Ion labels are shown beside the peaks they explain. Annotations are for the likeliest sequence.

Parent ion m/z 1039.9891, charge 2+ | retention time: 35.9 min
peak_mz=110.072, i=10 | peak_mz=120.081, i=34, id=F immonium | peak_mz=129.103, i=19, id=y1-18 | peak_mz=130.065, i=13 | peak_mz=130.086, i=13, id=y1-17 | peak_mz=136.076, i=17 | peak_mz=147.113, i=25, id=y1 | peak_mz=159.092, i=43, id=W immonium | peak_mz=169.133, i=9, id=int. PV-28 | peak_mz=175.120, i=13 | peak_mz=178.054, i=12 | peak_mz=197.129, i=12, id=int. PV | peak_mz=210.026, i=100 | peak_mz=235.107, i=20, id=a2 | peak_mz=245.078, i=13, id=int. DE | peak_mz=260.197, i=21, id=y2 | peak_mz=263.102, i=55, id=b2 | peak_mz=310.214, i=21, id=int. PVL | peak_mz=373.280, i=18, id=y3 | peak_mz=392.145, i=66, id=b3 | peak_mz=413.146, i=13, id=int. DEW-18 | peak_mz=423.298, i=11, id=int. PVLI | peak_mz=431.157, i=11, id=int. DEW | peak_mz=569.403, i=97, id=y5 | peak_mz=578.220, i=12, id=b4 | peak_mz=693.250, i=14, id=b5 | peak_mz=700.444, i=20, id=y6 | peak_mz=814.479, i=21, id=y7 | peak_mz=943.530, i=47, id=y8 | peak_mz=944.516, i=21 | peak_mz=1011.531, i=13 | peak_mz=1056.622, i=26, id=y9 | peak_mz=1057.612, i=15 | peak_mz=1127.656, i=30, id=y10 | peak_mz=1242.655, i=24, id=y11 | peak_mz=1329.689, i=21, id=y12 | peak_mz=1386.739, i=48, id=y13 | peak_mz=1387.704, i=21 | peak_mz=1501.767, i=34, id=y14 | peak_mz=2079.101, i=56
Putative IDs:
- FDEWN[Deamidated]GSDAIENMPVLIK (0.99)
Modified residues: deamidation on N5
Elemental formula: C93H139N21O31S
Theoretical neutral mass: 2077.9667 Da
Error: -1.4 ppm
Intensity explained: 73%
Bond coverage: 15 of 17
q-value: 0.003
Precursor neutral mass: 2077.964 Da
Stretches of unproven order: F1-D2, P14-V15

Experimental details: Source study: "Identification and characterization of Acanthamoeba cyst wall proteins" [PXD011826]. The sample was taken from Acanthamoeba castellanii str. Neff. Sample conditions: strain: Neff; material: purified mature cyst walls. The peptides result from digestion with trypsin.